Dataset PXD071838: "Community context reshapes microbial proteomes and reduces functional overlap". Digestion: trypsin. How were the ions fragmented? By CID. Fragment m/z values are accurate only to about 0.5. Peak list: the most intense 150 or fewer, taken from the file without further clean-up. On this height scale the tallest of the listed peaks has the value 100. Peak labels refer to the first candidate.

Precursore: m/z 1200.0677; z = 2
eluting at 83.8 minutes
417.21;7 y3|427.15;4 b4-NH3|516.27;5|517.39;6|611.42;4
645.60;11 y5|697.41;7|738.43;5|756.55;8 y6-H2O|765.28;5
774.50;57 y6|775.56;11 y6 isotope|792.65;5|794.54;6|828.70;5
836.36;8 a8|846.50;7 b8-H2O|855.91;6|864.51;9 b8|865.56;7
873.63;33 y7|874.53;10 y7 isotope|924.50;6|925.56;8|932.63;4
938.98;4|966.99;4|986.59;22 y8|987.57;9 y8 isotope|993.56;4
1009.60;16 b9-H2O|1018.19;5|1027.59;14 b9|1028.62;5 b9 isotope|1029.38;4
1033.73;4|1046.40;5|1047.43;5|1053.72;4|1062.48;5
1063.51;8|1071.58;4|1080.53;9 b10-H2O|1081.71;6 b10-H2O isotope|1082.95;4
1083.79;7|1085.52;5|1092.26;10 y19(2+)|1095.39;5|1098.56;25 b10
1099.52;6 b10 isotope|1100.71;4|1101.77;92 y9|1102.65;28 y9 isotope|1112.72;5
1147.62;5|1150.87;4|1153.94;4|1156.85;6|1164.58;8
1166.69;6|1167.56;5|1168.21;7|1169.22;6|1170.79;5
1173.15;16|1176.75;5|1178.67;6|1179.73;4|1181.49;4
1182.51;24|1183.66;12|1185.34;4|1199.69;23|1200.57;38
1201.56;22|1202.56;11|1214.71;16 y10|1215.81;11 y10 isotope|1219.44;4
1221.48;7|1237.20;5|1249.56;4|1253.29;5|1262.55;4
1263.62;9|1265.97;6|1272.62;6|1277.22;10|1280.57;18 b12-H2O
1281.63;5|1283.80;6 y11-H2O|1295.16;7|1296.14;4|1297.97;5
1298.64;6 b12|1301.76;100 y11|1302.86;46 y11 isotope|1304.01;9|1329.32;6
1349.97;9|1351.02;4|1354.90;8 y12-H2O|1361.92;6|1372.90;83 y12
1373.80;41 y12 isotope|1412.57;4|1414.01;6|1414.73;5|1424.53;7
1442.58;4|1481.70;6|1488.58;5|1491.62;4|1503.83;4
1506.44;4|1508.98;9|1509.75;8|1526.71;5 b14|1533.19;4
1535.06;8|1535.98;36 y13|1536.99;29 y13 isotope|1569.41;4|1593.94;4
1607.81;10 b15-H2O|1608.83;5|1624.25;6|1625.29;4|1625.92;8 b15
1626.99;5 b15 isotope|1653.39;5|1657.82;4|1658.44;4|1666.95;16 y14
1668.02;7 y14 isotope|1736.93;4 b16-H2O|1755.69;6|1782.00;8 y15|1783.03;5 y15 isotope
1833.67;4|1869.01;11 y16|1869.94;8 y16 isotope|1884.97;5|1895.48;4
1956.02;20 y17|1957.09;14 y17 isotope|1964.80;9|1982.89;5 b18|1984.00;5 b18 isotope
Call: SEQVSSDMYASIDLVEEVIER
Confidence: confident, 99%
Modified residues: none; Formula: C101H163N25O40S; Error: -0.1 ppm; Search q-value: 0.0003; Protein: Ribosome hibernation promoting factor (hpf, A0A1M6DHM2); Position in protein: 63-83; Protein's organism: Butyrivibrio fibrisolvens; Precursor neutral mass: 2398.121 Da; Stretches of unproven order: S1-E2, Q3-V4, E17-V18, I19-R21